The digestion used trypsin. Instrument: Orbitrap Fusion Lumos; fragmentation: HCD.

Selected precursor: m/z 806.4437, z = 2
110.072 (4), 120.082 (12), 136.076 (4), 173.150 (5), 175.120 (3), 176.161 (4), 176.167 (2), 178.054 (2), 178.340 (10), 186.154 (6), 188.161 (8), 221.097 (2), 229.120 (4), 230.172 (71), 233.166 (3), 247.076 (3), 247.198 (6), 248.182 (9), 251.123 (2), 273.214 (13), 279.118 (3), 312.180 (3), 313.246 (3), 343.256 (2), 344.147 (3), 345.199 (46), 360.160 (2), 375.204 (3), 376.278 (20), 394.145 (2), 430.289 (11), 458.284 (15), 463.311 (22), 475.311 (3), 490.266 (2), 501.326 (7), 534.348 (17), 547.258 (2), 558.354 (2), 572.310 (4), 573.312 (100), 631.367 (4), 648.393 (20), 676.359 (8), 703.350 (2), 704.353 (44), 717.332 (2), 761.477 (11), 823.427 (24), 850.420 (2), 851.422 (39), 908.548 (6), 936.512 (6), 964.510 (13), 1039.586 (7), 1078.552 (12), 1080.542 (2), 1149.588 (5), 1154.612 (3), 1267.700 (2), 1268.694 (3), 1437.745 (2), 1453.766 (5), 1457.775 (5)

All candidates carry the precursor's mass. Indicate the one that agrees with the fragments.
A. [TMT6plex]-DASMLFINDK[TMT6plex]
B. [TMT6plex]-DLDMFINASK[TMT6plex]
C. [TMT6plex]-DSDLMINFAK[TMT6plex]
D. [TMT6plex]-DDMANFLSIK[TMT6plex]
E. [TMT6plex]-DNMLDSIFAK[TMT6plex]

Option B. Tally of matched b and y ions: 3 for A, 17 for B, 4 for C, 3 for D and 3 for E.

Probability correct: 0.99
Annotated peaks:
ion	m/z
b_3	573.312
cleaved tag	230.172
b_1	345.199
b_4	704.353
b_5	851.422
a_5	823.427
y_2	463.311
y_4	648.393
y_1	376.278
y_3	534.348
b_2	458.284
b_6	964.510
b_7	1078.552
immonium F	120.082
y_5	761.477
a_2	430.289
a_4	676.359
y_7	1039.586
y_6	908.548
a_6	936.512
b_8	1149.588
internal LD	229.120
y_4-NH3	631.367
y_8	1154.612
internal DM	247.076
internal MF	279.118
internal FIN	375.204
y_9 iso1	1268.694
internal LDM	360.160
y_9	1267.700
internal MF-CO	251.123
internal DMF	394.145